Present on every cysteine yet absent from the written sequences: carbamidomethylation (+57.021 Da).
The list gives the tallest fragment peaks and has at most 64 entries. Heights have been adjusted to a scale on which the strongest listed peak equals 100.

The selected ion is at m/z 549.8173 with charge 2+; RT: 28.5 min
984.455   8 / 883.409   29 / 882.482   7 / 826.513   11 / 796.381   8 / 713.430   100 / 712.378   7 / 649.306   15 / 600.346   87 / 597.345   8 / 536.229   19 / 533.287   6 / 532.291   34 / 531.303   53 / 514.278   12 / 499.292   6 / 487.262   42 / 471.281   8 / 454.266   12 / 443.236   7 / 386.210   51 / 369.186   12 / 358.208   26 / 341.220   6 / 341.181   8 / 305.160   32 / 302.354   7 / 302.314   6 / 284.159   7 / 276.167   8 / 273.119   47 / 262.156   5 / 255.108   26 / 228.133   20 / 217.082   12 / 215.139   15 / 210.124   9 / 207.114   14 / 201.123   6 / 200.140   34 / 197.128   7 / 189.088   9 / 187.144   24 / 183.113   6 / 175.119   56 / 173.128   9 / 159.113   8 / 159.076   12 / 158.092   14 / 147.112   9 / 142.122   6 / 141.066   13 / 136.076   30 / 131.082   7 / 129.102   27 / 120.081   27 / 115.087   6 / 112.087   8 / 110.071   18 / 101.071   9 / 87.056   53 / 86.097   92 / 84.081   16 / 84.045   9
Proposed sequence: GTNIILTPGGR [0.99]
Modifications: none; Formula: C47H83N15O15; Matched intensity: 45%; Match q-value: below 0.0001; Measured neutral mass: 1097.620 Da
Annotation:
  175.119 y1
  487.262 y5
  600.346 y6
  826.513 y8
  159.076 b2
  273.119 b3
  499.292 b5
  158.092 y1-NH3
  369.186 y4-NH3
  141.066 b2-H2O
  255.108 b3-H2O
  131.082 a2
  187.144 internal-LT-CO
  197.128 internal-LT-H2O
  200.140 internal-NI-CO
  215.139 internal-LT
  228.133 internal-NI
  341.220 internal-NII
  86.097 Imm-L/I
  87.056 Imm-N
  112.087 Imm-R-NH3

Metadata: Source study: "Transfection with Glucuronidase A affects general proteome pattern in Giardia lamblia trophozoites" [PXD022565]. Derived from Giardia duodenalis assemblage B. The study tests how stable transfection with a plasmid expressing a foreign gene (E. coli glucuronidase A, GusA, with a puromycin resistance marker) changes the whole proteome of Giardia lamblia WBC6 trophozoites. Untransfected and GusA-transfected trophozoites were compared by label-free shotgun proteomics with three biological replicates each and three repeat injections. Peptides were produced with trypsin as the protease. Spectra were recorded on Q Exactive HF using HCD fragmentation.